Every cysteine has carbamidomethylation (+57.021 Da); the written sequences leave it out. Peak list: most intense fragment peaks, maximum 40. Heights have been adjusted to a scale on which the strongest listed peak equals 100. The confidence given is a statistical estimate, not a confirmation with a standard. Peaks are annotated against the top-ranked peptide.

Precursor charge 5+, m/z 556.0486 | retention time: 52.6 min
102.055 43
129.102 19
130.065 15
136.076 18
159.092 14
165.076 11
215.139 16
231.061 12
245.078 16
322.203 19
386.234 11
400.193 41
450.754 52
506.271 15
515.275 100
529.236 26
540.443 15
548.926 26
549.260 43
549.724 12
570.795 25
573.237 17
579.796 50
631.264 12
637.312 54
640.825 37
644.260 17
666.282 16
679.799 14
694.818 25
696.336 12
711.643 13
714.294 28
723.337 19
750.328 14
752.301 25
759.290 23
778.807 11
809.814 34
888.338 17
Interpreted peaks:
m/z 322.203: y5^2+
m/z 215.139: y5^3+
m/z 386.234: y6^2+ +Q
m/z 450.754: y7^2+ +E
m/z 515.275: y8^2+ +E
m/z 579.796: y9^2+ +E
m/z 637.312: y10^2+ +D
m/z 694.818: y11^2+ +D
m/z 723.337: y12^2+ +G
m/z 400.193: b4
m/z 529.236: b5 +E
m/z 644.260: b6 +D
m/z 759.290: b7 +D
m/z 888.338: b8 +E
m/z 573.237: b10^2+ +KE
m/z 666.282: b11^2+ +W
m/z 752.301: b13^2+ +GD
m/z 809.814: b14^2+ +D
m/z 506.271: y8-H2O^2+
m/z 570.795: y9-H2O^2+
m/z 231.061: DD internal
m/z 245.078: DE internal
m/z 102.055: imm. E
m/z 159.092: imm. W
Leading candidate: RGADEDDEKEWGDDEEEQPSKRR, probability 0.99
Modifications: none | Precursor error: +3.5 ppm | Share of listed intensity explained: 69% | Protein: Spliceosome associated factor 3, U4/U6 recycling protein (SART3, Q15020) | Taxon: Homo sapiens | Measured neutral mass: 2775.207 Da

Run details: The material is from Homo sapiens. Experimental condition: material: prostate tissue, FFPE radical prostatectomy; extract: whole cell protein extract, FASP digest; method: super-SILAC spike-in, SAX fractionation, Q Exactive. Digestion was done with trypsin. Fragmentation was carried out by HCD.